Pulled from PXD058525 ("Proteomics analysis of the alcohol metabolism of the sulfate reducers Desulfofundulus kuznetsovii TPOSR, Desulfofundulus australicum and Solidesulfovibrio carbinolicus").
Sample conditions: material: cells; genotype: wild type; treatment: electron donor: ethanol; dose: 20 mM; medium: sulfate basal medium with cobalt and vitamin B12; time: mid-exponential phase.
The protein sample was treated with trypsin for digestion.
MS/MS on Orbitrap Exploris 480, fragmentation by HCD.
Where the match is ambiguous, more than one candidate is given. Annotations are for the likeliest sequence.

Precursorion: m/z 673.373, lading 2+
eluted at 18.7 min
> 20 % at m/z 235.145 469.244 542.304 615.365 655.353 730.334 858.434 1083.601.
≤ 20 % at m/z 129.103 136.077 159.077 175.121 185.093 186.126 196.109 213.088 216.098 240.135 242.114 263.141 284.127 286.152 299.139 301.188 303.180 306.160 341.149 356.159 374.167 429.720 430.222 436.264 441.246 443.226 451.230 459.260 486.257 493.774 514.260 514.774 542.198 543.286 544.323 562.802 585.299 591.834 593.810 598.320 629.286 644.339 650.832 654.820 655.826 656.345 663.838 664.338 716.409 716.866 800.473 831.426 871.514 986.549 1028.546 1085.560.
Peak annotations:
- 136.077: imm. Y
- 175.121: y_1
- 185.093: internal-PD-CO
- 186.126: internal-GK
- 213.088: internal-PD
- 235.145: a_2
- 263.141: b_2
- 284.127: internal-PDA
- 341.149: internal-PDAG
- 436.264: y_8²⁺
- 469.244: internal-PDAGK
- 493.774: y_9²⁺
- 542.304: y_10²⁺
- 591.834: y_11²⁺
- 615.365: y_5
- 800.473: y_7
- 871.514: y_8
- 986.549: y_9
- 1083.601: y_10
Shortlist: {"YVPDAGKPPVFR": "confident, 99%"}
Modified residues: none
Theoretical neutral mass: 1344.7190 Da
Order taken from the database: G6-K7, P8-F11